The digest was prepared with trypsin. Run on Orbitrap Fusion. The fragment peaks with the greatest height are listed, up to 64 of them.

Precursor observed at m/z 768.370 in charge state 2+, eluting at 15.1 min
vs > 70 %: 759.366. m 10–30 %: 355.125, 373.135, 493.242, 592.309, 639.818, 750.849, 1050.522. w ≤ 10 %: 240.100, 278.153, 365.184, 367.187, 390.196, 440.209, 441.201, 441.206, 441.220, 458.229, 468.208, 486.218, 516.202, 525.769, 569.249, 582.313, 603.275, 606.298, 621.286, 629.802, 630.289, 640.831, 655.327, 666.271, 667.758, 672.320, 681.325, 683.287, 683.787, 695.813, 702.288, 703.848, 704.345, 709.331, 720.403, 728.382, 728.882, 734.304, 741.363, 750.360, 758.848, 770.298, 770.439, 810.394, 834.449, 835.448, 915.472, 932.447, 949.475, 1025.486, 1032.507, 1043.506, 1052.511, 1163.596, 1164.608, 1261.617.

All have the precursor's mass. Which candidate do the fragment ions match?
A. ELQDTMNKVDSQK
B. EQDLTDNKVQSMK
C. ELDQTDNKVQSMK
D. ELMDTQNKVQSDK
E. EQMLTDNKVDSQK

The answer is EQDLTDNKVQSMK, option B.

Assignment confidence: 99%
Ion assignments:
mz,ion
240.100,b2-H2O
278.153,y2
355.125,b3-H2O
365.184,y3
373.135,b3
468.208,b4-H2O
486.218,b4
493.242,y4
525.769,y9++
569.249,b5-H2O
582.313,y10++
592.309,y5
621.286,b11-NH3++
629.802,b11++
639.818,y11++
702.288,b6
703.848,y12++
704.345,y12++ iso1
720.403,y6
759.366,parent-H2O++
834.449,y7
835.448,y7 iso1
932.447,y8-NH3
949.475,y8
1025.486,b9-H2O
1032.507,y9-H2O
1043.506,b9
1050.522,y9
1163.596,y10
1164.608,y10 iso1
1261.617,y11-NH3